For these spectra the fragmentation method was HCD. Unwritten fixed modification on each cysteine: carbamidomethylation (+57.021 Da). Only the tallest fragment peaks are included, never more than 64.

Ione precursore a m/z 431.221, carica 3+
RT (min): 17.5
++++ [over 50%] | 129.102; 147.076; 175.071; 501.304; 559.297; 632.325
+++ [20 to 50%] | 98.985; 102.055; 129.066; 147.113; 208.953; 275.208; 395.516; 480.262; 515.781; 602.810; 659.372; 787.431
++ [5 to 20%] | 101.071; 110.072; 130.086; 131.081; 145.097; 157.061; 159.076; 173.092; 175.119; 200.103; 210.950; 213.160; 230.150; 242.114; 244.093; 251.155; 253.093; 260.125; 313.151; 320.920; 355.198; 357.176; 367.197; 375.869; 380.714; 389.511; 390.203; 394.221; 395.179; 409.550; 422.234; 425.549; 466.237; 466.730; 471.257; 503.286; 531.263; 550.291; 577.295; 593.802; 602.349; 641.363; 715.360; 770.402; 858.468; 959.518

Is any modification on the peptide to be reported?
No, none to report.

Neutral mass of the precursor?
1290.641 Da, from (m/z − 1.00728) × 3.

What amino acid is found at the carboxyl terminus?
Lysine (K).

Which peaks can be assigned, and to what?
101.071 = imm(Q), 102.055 = imm(E), 129.102 = y1-H2O, 130.086 = y1-NH3, 131.081 = int(SA-CO), 145.097 = int(AT-CO), 147.076 = a2, 147.113 = y1, 157.061 = b2-H2O, 159.076 = int(SA), 173.092 = int(AT), 175.071 = b2, 200.103 = int(AQ), 242.114 = int(SAT-H2O), 244.093 = b3-H2O, 251.155 = y4²⁺, 260.125 = int(SAT), 275.208 = y2, 355.198 = int(PEK), 394.221 = y7²⁺, 425.549 = p-NH3³⁺, 471.257 = y9-H2O²⁺, 480.262 = y9²⁺, 501.304 = y4, 515.781 = y10²⁺, 550.291 = y11-H2O²⁺, 559.297 = y11²⁺, 593.802 = y12-H2O²⁺, 602.349 = y5, 602.810 = y12²⁺, 641.363 = y6-H2O, 659.372 = y6, 770.402 = y7-NH3, 787.431 = y7, 858.468 = y8, 959.518 = y9

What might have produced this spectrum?
- SSSATAQGTPEKK (99%)

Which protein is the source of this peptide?
Protein FAM210A (FAM210A, Q96ND0), residues 97 to 109.

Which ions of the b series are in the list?
b2.

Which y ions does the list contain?
y1, y2, y4, y5, y6, y7, y8, y9, y10, y11 and y12.